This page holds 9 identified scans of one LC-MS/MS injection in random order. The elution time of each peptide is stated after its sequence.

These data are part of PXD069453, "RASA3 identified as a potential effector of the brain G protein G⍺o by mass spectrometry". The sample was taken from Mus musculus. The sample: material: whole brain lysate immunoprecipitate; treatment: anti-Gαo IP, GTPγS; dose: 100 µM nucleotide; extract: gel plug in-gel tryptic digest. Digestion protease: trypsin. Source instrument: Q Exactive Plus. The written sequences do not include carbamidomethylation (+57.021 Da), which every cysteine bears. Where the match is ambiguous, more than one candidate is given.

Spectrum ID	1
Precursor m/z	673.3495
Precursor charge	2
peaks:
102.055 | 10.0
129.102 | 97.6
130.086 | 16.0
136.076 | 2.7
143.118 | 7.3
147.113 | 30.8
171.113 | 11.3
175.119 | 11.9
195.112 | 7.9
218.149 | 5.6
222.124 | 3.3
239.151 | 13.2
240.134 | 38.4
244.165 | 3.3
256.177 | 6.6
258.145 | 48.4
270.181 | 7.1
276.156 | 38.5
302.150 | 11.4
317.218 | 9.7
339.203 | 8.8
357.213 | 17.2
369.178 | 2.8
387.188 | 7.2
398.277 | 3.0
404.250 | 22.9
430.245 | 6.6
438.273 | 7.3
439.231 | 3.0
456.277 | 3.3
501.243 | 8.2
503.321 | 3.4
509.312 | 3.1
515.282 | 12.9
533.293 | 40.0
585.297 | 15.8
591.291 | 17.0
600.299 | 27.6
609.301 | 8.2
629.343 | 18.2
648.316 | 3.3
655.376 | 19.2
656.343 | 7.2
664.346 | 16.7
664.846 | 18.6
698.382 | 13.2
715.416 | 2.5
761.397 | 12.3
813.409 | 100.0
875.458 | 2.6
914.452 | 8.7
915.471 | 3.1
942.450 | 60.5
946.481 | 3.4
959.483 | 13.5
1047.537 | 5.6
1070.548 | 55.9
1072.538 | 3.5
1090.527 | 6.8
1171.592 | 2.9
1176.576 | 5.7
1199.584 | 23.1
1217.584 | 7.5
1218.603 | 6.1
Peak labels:
102.055 E immonium
129.102 y1-H2O
130.086 y1-NH3
147.113 y1
239.151 b2-NH3
256.177 b2
258.145 y2-H2O
276.156 y2
369.178 int EKE-H2O
387.188 int EKE
404.250 y3
439.231 b4-NH3
515.282 y4-H2O
533.293 y4
585.297 b5
591.291 b10-H2O(2+)
600.299 b10(2+)
648.316 y5
664.346 parent-H2O(2+)
664.846 parent-H2O(2+) iso1
698.382 b6
761.397 y6
813.409 b7
914.452 a8
942.450 b8
1070.548 b9
1090.527 y9
1171.592 a10
1199.584 b10
Sequence: VREAELDEKEK
Match confidence: almost certain
tR = 26.0 min

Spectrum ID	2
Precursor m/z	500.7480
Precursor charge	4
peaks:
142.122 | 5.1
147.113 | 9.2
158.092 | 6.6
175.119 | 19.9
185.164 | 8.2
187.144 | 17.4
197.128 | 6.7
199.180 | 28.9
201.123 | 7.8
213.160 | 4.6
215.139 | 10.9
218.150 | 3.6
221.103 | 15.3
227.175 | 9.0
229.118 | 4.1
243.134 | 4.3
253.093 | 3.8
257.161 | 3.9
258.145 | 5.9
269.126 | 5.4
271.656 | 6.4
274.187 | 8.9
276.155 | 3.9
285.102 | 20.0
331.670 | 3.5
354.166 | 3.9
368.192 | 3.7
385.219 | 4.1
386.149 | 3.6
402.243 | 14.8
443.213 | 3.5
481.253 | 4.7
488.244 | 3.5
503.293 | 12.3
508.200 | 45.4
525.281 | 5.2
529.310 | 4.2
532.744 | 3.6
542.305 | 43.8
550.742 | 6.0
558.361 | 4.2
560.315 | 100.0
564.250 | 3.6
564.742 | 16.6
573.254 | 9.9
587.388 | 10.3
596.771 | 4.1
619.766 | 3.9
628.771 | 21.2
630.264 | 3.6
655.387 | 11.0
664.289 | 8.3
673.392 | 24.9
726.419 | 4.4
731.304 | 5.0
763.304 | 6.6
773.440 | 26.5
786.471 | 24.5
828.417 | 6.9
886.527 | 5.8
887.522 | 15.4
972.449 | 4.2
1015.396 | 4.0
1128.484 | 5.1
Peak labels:
158.092 y1-NH3
175.119 y1
201.123 int DI-CO
221.103 b2-CH4SO
229.118 int DI
253.093 int HD
257.161 y2-NH3
271.656 y5-H2O(2+)
274.187 y2
285.102 b2
385.219 y3-NH3
386.149 b3
402.243 y3
503.293 y4
508.200 b8(2+)
542.305 y5-H2O
560.315 y5
564.742 b9(2+)
619.766 b10-H2O(2+)
628.771 b10(2+)
655.387 y6-H2O
664.289 b11(2+)
673.392 y6
726.419 y7-H2O
763.304 b6
1015.396 b8
1128.484 b9
Sequence: M[Oxidation]HTTFEHDIQALGTQVR
Match confidence: almost certain
tR = 93.5 min

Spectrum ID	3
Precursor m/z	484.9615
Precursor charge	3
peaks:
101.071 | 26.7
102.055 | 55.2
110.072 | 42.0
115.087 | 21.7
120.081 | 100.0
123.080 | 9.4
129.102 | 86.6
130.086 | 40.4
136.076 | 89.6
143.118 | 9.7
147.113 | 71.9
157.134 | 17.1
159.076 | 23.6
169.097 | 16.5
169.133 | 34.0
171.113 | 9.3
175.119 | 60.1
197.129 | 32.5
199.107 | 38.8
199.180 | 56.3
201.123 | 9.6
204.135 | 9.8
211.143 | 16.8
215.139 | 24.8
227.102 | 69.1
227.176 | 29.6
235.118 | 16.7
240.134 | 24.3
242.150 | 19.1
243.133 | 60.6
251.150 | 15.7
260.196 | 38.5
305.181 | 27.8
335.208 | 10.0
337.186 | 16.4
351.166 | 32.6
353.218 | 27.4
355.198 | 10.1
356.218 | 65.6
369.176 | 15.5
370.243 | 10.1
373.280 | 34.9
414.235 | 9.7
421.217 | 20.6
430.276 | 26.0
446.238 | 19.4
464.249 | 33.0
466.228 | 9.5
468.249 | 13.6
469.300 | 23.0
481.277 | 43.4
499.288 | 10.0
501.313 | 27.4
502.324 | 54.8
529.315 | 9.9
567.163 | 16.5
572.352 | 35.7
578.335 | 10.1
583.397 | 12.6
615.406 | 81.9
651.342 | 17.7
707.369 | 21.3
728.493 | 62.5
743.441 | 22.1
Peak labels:
101.071 Q immonium
102.055 a1
129.102 y1-H2O
130.086 y1-NH3
147.113 y1
240.134 b2-H2O
260.196 y2
353.218 b3-H2O
356.218 int EIL
370.243 int KIQ
373.280 y3
469.300 int ILEL
481.277 b4-H2O
499.288 b4
502.324 y4
578.335 b5-H2O
615.406 y5
707.369 b6-H2O
728.493 y6
Sequence: EKIQPEILELIK
Match confidence: almost certain
tR = 132.4 min

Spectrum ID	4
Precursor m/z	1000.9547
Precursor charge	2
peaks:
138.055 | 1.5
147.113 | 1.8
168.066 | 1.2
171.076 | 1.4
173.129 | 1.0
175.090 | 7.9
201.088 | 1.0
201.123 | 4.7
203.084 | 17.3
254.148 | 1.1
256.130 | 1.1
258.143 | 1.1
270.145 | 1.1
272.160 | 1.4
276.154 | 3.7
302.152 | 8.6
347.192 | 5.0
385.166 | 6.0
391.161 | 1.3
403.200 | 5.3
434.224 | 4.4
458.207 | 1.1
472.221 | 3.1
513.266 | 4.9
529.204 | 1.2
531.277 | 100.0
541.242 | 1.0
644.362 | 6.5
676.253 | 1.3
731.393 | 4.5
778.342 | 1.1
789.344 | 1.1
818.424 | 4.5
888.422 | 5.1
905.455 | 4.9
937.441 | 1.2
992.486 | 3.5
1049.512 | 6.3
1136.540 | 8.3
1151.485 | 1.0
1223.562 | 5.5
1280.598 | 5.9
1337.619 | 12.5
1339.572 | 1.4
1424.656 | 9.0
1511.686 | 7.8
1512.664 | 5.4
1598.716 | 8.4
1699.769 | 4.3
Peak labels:
147.113 y1
173.129 int VT-CO
175.090 a2
201.088 int AE
201.123 int VT
203.084 b2
254.148 int AVT-H2O
256.130 int PSA
258.143 y2-H2O
272.160 int AVT
276.154 y2
302.152 b3
347.192 y3
403.200 b4
434.224 y4
472.221 b5-H2O
513.266 y5-H2O
531.277 y5
644.362 y6
731.393 y7
778.342 b9
818.424 y8
888.422 y9-NH3
905.455 y9
992.486 y10
1049.512 y11
1136.540 y12
1223.562 y13
1280.598 y14
1337.619 y15
1424.656 y16
1511.686 y17
1598.716 y18
1699.769 y19
Sequence: MAVTSSSGGSSGSSSSIPSAEK
Match confidence: almost certain
tR = 51.0 min

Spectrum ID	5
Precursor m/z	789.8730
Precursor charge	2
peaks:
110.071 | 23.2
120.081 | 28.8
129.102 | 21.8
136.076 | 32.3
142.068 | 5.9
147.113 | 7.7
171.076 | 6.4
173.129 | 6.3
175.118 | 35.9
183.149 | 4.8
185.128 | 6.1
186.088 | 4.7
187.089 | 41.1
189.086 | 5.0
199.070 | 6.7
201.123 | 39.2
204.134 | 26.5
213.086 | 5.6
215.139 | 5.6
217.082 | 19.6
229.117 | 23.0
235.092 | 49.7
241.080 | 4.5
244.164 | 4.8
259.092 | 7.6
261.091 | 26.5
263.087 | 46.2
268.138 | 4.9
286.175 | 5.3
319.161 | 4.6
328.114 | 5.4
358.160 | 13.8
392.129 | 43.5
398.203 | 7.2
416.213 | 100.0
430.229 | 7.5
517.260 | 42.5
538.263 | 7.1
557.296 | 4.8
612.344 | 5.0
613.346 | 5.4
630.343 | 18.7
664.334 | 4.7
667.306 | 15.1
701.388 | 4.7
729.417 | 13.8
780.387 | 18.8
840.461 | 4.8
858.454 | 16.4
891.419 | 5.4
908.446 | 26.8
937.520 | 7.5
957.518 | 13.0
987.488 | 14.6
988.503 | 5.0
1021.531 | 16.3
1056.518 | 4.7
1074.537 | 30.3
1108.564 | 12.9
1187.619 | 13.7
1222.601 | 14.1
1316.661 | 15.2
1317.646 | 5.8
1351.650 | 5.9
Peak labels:
129.102 y1-H2O
147.113 y1
173.129 int LS-CO
189.086 int SE-CO
199.070 int SE-H2O
201.123 int LS
204.134 y2
213.086 int PD
215.139 int LT
217.082 int SE
229.117 int EV
235.092 a2
241.080 int EE-H2O
259.092 int EE
261.091 int ME
263.087 b2
319.161 y3
358.160 int EEV
392.129 b3
398.203 y4-H2O
416.213 y4
517.260 y5
612.344 y6-H2O
630.343 y6
729.417 y7
858.454 y8
987.488 y9
1056.518 y10-H2O
1074.537 y10
1187.619 y11
1316.661 y12
Sequence: MMELSEEVLTPDGK
Match confidence: almost certain
tR = 111.0 min

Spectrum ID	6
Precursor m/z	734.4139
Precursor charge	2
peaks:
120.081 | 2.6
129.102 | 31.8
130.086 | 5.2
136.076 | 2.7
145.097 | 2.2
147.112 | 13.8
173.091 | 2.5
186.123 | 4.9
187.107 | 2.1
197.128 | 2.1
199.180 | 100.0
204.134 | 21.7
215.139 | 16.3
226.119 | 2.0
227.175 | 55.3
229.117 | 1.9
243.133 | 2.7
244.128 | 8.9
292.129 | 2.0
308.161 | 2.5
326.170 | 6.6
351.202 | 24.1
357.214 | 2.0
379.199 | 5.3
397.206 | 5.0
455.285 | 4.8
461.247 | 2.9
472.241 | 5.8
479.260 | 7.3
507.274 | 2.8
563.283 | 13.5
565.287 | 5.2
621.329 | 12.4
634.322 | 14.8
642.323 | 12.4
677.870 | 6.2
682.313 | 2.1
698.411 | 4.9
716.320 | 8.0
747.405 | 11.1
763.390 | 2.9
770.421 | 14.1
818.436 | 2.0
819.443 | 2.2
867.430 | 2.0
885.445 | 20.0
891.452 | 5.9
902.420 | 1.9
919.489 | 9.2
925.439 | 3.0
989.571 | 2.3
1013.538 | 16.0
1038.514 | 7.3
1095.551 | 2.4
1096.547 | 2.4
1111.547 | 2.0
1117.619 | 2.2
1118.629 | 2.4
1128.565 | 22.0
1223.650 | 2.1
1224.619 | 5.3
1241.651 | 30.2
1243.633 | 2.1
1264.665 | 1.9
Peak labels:
120.081 F immonium
129.102 y1-H2O
130.086 y1-NH3
136.076 Y immonium
147.112 y1
186.123 y2-H2O
187.107 y2-NH3
199.180 a2
204.134 y2
227.175 b2
229.117 int LD
244.128 int DK
292.129 int YQ
351.202 y3
357.214 int LDK
455.285 b4
461.247 y4-H2O
472.241 int LDKD
479.260 y4
507.274 y8(2+)
621.329 y10(2+)
642.323 y5
677.870 y11(2+)
698.411 b6
770.421 y6
867.430 y7-H2O
885.445 y7
989.571 b8
1013.538 y8
1111.547 y9-NH3
1117.619 b9
1118.629 b9 iso1
1128.565 y9
1223.650 y10-H2O
1224.619 y10-NH3
1241.651 y10
Sequence: LILDKDKYQFGK
Match confidence: almost certain
tR = 75.9 min

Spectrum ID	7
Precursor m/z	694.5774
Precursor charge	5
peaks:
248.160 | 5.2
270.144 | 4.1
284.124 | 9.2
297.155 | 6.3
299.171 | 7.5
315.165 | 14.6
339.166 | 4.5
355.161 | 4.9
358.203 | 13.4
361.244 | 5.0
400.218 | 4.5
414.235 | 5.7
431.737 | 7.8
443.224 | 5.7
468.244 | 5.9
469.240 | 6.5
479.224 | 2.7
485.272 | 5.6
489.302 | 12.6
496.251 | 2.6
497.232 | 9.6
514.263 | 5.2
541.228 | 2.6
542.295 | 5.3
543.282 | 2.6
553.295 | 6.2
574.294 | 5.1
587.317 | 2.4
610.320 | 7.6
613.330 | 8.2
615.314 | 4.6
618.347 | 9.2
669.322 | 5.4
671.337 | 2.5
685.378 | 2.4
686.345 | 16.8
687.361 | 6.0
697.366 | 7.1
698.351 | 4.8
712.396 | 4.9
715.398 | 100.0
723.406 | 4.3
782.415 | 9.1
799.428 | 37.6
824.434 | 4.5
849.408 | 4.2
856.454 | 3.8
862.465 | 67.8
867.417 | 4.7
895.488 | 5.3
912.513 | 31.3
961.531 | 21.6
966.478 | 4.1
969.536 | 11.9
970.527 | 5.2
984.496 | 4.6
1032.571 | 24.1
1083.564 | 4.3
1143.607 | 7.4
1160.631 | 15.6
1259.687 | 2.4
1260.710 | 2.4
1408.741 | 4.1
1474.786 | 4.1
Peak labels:
248.160 y2
284.124 int GPE
297.155 int SNL-H2O
299.171 int VQA
315.165 int SNL
355.161 int PEGA
358.203 y7(2+)
361.244 y3
400.218 b7(2+)
414.235 int VVSQ
431.737 y8(2+)
443.224 int SQVQ
468.244 b4-NH3
485.272 b4
489.302 y5
553.295 int PEGGVL
618.347 y6
669.322 b6-NH3
685.378 y13-H2O(2+)
686.345 b6
715.398 y7
799.428 b7
862.465 y8
895.488 b8-NH3
912.513 b8
961.531 y9
969.536 b9
1032.571 y10
1143.607 y11-NH3
1160.631 y11
1259.687 y12
1408.741 b14
1474.786 y14
Sequence: IKQDSNLIGPEGGVLSSTVVSQVQAVFPEGALTK
Match confidence: almost certain
tR = 159.3 min

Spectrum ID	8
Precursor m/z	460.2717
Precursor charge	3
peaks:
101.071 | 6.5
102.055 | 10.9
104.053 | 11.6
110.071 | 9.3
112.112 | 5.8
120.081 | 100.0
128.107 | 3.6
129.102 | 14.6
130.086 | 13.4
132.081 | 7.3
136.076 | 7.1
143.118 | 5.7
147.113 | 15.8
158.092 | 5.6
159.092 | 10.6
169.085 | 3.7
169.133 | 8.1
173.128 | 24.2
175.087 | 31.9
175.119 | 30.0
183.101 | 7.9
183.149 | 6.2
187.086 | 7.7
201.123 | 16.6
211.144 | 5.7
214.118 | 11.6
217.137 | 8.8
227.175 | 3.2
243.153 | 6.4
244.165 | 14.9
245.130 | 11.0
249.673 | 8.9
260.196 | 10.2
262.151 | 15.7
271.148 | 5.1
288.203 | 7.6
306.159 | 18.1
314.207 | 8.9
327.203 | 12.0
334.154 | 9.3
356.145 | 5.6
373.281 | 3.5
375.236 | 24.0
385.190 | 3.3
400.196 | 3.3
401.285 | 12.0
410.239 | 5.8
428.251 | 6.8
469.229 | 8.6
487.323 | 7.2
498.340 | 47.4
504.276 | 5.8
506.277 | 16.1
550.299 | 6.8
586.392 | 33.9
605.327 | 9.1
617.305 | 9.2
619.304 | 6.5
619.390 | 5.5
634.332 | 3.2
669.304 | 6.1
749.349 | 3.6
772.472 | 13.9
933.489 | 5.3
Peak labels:
102.055 E immonium
158.092 y1-NH3
175.119 y1
183.149 a2
211.144 b2
249.673 y4(2+)
288.203 y2
401.285 y3
469.229 b4
498.340 y4
Sequence: LPEELAEVPLIR
Match confidence: almost certain
tR = 134.5 min

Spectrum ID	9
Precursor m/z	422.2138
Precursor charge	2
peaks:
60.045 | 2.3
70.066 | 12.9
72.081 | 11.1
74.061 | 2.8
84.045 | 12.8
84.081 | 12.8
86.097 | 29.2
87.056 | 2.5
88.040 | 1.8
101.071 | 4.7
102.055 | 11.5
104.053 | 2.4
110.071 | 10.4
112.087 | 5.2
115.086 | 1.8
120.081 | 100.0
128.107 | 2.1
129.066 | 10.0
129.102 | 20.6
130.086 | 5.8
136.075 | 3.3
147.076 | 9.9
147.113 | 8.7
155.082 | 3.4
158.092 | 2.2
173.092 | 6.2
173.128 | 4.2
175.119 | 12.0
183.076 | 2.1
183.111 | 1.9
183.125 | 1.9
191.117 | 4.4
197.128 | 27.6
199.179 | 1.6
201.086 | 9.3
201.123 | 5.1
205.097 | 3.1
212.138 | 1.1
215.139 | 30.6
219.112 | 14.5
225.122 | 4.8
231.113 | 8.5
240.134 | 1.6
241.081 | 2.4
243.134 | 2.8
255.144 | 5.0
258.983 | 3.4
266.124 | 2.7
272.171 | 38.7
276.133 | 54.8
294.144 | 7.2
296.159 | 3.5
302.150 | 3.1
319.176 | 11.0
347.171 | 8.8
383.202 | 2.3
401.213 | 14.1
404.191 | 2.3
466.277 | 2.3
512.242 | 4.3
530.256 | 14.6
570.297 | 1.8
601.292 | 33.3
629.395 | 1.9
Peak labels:
70.066 P immonium
84.045 E-H2O immonium
86.097 L/I immonium
102.055 a1
112.087 R-NH3 immonium
158.092 y1-NH3
175.119 y1
215.139 a2
225.122 b2-H2O
243.134 b2
255.144 y2-NH3
272.171 y2
296.159 b3-H2O
383.202 y3-H2O
401.213 y3
512.242 y4-H2O
530.256 y4
601.292 y5
Sequence: EIAEEPR
Match confidence: almost certain
tR = 30.5 min